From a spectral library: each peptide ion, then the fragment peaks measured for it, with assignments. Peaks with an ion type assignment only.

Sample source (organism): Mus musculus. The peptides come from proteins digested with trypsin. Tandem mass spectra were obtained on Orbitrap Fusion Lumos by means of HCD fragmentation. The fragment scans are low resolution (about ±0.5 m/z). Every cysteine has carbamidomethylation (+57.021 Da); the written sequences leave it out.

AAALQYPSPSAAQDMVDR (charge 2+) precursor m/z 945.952
143.08 14 b2
157.13 17 y1-H2O
175.14 35 y1
214.09 93 b3
299.17 60 a4
327.21 78 b4
438.15 13 b5-NH3
455.15 49 b5
520.23 40 y4
545.43 47 y10²⁺
590.31 19 a6
600.18 14 b6-H2O
618.23 39 b6
619.28 20 b6 M+1
635.23 17 y5
637.20 31 y12²⁺
718.98 64 y13²⁺
834.31 24 y7
905.32 20 y8
1273.53 100 y12
1274.47 69 y12 M+1
1436.59 21 y13
P(correct): 99%

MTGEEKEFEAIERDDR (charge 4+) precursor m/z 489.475
104.01 11 immonium M
120.08 5 immonium F
157.07 15 y1-H2O
175.16 8 y1
205.12 11 a2
233.13 4 b2
290.14 16 y2 or b3
419.04 4 b4
437.89 15 y7²⁺
502.33 8 y8²⁺
575.05 44 y14³⁺
575.73 41 y9²⁺
608.97 100 y15³⁺
633.75 18 b11²⁺
640.52 27 y10²⁺
704.38 14 y11²⁺
769.01 18 y12²⁺
P(correct): 99%